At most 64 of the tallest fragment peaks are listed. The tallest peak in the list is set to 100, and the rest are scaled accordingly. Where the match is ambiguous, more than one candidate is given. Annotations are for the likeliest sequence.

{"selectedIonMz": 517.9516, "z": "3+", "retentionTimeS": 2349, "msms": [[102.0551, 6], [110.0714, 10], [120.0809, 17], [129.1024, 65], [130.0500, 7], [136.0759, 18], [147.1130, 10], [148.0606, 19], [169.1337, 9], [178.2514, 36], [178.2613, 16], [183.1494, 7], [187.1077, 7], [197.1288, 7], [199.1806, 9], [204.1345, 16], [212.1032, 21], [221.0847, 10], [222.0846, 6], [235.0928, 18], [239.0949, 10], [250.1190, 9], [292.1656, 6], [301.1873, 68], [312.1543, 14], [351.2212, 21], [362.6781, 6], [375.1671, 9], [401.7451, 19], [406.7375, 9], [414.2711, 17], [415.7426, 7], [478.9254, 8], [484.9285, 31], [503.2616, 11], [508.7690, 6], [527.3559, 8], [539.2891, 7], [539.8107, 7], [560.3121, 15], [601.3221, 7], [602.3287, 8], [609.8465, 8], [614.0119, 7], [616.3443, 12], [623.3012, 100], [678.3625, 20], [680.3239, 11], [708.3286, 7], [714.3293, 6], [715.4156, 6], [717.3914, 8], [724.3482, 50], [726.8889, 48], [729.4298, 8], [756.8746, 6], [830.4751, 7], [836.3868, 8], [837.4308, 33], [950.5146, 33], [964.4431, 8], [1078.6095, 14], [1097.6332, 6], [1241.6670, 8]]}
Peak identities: nothing assigned
First choice: no confident match
Precursor neutral mass: 1550.833 Da

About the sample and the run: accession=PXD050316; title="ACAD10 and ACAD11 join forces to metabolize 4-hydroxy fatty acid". Species: Homo sapiens. Sample conditions: material: cell lysate affinity pull-down; extract: anti-HA pull-down. Peptides were generated by digestion with Glu-C. Spectra were acquired by HCD fragmentation; the instrument was Orbitrap Fusion Lumos.